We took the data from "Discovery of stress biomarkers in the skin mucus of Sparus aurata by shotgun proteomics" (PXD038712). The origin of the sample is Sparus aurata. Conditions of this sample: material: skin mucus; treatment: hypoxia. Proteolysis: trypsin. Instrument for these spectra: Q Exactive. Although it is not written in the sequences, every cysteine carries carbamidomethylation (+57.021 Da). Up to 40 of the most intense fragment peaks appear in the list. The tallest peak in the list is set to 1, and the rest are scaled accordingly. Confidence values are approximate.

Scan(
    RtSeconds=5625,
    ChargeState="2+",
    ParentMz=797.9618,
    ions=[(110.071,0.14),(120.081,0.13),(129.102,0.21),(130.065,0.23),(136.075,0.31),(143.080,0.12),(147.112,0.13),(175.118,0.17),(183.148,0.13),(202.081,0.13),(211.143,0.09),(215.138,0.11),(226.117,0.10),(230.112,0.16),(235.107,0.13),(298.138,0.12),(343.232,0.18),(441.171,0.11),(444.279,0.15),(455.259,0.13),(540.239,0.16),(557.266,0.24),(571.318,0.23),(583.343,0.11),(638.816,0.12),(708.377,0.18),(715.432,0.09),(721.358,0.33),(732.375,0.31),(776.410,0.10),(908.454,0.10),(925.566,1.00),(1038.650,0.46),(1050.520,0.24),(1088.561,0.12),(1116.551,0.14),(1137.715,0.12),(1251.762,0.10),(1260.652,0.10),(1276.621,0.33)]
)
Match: AANSNVLPLATVTPVK
Match probability: 99%
Other contenders: n/a
Theoretical neutral mass: 1593.9090 Da
Error: +0.0 ppm
Explained intensity: 42%
Bonds covered: 9 of 15
From protein: BMP2 inducible kinase (BMP2K, A0A671XHY5)
Residues the ladder does not order: N3-S4, P8-L9, A10-V12, P14-V15
Annotation: 147.112 is y1+ | 343.232 is y3+ | 444.279 is y4+ | 715.432 is y7+ | 925.566 is y9+ | 1038.650 is y10+ | 1137.715 is y11+ | 1251.762 is y12+ | 143.080 is b2+ | 557.266 is b6+ | 129.102 is y1-H2O+ | 441.171 is b5-NH3+ | 540.239 is b6-NH3+ | 583.343 is int(PLATVT)